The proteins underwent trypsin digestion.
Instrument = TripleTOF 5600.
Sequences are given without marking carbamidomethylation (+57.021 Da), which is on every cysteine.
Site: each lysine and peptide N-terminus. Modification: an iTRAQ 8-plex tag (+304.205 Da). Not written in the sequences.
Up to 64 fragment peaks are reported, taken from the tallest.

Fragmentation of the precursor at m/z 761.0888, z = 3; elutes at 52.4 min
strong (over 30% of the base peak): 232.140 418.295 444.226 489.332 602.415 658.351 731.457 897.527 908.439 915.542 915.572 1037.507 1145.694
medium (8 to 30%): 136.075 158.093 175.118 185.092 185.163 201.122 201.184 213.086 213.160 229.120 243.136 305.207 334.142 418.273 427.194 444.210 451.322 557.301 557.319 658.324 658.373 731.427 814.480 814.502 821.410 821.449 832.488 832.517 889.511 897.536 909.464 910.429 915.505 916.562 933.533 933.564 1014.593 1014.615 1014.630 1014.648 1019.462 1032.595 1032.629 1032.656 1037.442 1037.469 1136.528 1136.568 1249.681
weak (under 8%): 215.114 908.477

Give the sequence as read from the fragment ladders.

From precursor m/z 761.0888 and charge 3+, the neutral mass comes to 2280.245 Da.

y ions, from the C-terminus, starting at water plus a proton (19.018):
y1 175.118: +156.100 = R
y2 232.140: +57.022 = G
y4 444.226: +212.086 = a mass that would fit D + P
y5 557.301: +113.075 = L/I
y6 658.351: +101.050 = T
y7 821.410: +163.059 = Y
y8 908.439: +87.029 = S
y10 1136.568: +228.129 = a mass that would fit D + L/I, or E + V
Remainder from the last y ion to MH+: 1144.68 = a gap that this step does not resolve

b-ion series, N-terminus onward, starting at 1.007 (a proton):
b1 418.295: +417.288 = L/I with the terminal +304.21
b2 489.332: +71.037 = A
b3 602.415: +113.083 = L/I
b4 731.457: +129.042 = E
b5 832.517: +101.060 = T
b6 933.564: +101.047 = T
b7 1032.629: +99.065 = V
b8 1145.694: +113.065 = L/I

What the steps support is LALETTVL[gap 228.129]SYTL[gap 212.086]GR; they leave the rest open. Each L may be isoleucine.

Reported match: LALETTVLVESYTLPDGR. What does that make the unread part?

228.129: VE, 228.111 by calculation
212.086: PD, 212.080 by calculation
Peptide mass: 2280.252 Da (calculated).

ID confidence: firm
Annotation: y1 at 175.118 | y2 at 232.140 | y4 at 444.226 | y5 at 557.301 | y6 at 658.351 | y7 at 821.410 | y8 at 908.439 | y9 at 1037.507 | y10 at 1136.568 | b1 at 418.295 | b2 at 489.332 | b3 at 602.415 | b4 at 731.457 | b5 at 832.517 | b6 at 933.564 | b7 at 1032.629 | b8 at 1145.694 | y1-NH3 at 158.093 | y2-NH3 at 215.114 | y4-NH3 at 427.194 | y9-H2O at 1019.462 | b5-H2O at 814.502 | b6-H2O at 915.542 | b7-H2O at 1014.615 | int. PD-CO at 185.092 | int. VL-CO at 185.163 | int. TV at 201.122 | int. PD at 213.086 | int. VL at 213.160 | int. VE at 229.120 | int. LE at 243.136 | immonium Y at 136.075